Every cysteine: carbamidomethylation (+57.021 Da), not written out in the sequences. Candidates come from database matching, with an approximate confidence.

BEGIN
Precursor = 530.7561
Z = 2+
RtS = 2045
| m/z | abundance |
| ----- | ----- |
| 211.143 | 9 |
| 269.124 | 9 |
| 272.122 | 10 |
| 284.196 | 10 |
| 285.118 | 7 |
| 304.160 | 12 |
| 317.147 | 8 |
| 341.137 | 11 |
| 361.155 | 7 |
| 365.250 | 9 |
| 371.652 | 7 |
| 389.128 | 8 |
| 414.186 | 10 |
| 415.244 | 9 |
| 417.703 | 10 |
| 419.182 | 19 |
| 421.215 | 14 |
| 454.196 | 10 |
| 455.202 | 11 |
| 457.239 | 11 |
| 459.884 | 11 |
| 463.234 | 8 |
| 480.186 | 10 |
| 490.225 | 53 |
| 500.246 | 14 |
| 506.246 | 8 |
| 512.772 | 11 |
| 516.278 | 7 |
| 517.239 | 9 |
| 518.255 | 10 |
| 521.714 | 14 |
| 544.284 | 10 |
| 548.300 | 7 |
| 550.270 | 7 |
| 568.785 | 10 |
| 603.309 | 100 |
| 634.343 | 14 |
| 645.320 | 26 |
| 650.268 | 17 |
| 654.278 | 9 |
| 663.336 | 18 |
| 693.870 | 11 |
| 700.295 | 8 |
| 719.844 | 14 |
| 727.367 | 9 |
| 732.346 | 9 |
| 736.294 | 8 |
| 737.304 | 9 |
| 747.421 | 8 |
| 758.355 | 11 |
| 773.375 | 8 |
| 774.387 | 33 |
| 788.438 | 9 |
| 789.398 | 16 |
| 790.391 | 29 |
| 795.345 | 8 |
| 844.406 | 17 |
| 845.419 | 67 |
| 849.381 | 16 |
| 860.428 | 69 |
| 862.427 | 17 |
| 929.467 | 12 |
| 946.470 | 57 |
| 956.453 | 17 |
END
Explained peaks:
- b3, 272.122
- y2, 304.160
- y3, 419.182
- y4, 490.225
- int(EAWI), 500.246
- y5, 603.309
- y6, 789.398
- y7, 860.428
Possible sequences:
1. AEAWIADER (99%)
Monoisotopic mass: 1059.4985 Da; Mass error: -0.8 ppm; Matched intensity: 28%; Cleavages seen: 6 of 8; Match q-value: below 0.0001; Protein: Uncharacterized protein (SAMN05444388_102209, A0A1M5IQB6); Taxon: Flavobacterium johnsoniae; Observed mass: 1059.498 Da; Residues whose order the peaks leave open: A1-E2, E8-R9

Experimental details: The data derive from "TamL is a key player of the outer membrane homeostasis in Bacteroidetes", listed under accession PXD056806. Source organism: Flavobacterium johnsoniae. Recorded for this sample: medium: CYE medium. The peptides come from proteins digested with trypsin. Instrument for these spectra: timsTOF Pro.